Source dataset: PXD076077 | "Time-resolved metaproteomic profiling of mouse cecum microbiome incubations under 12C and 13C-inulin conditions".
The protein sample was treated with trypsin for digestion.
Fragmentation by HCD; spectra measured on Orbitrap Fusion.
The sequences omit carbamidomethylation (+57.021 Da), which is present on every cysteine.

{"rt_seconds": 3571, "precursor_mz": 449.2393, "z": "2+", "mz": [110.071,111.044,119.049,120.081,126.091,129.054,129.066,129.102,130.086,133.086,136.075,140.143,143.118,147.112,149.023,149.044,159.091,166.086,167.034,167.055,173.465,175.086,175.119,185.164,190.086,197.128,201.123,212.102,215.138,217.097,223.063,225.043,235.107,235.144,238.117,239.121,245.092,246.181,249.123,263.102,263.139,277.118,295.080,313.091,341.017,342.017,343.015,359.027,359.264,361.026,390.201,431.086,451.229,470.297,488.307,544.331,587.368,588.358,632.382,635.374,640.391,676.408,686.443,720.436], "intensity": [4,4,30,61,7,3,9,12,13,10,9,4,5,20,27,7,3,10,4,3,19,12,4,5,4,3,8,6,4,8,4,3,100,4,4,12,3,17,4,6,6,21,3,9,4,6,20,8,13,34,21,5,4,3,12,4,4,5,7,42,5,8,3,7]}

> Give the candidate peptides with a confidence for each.
DFFELVK
Probability: 0.99
Other candidates: none

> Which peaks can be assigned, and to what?
235.107 → a2
120.081 → imm(F)
635.374 → y5
390.201 → int FEL
147.112 → y1
246.181 → y2
359.264 → y3
130.086 → y1-NH3
129.102 → y1-H2O
488.307 → y4
263.102 → b2
470.297 → y4-H2O
245.092 → b2-H2O

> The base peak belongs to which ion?
The m/z 235.107 peak is a2, meaning the first 2 residues (DF), charge 1+, minus CO.

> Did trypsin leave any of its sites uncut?
No site was missed.